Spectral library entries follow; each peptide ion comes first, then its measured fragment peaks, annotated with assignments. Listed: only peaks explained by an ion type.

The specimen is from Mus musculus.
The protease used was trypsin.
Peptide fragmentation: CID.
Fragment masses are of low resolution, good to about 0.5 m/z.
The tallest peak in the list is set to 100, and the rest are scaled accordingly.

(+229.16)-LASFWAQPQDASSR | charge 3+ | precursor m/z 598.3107
349.16 : 5 "y3"
380.82 : 65 "y7++"
386.19 : 4 "a2"
420.15 : 2 "y4"
444.87 : 10 "y8++"
453.36 : 100 "b6++"
473.25 : 3 "a3"
517.39 : 33 "b7++"
535.05 : 3 "y5"
536.04 : 1 "y5 M+1"
565.61 : 5 "b8++"
592.43 : 29 "prec-H2O+++"
648.20 : 16 "b4"
649.22 : 5 "b4 M+1"
760.12 : 70 "y7"
761.19 : 26 "y7 M+1"
834.32 : 20 "b5"
835.32 : 9 "b5 M+1"
888.15 : 8 "y8"
889.17 : 4 "y8 M+1"
959.23 : 2 "y9"
1033.40 : 19 "b7"
1034.38 : 12 "b7 M+1"
Conf.: 99%

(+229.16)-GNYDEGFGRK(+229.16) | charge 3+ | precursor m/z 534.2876
376.21 : 4 "y1"
397.26 : 32 "y5++"
461.82 : 100 "y6++"
528.33 : 7 "prec-H2O+++"
613.28 : 3 "b9++"
679.14 : 42 "b4"
680.13 : 9 "b4 M+1"
808.09 : 9 "b5"
809.02 : 2 "b5 M+1"
865.08 : 3 "b6"
866.07 : 1 "b6 M+1"
Conf.: 99%

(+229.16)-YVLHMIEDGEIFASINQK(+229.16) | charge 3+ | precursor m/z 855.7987
376.17 : 13 "y1"
601.19 : 5 "y3-NH3"
618.22 : 38 "y3"
619.35 : 10 "y3 M+1"
708.64 : 18 "b10++"
731.16 : 15 "y4"
732.34 : 6 "y4 M+1"
765.61 : 65 "b11++"
818.21 : 25 "y5"
819.38 : 10 "y5 M+1"
839.39 : 100 "b12++"
846.98 : 27 "y13++"
872.29 : 3 "y6-NH3"
874.37 : 38 "b13++"
889.29 : 16 "y6"
918.34 : 18 "b14++"
965.79 : 71 "b15-H2O++ or b15-NH3++"
1031.76 : 30 "b16++"
1036.39 : 15 "y7"
1037.76 : 14 "y16++"
1096.02 : 31 "b17++"
1149.47 : 3 "y8"
Conf.: 99%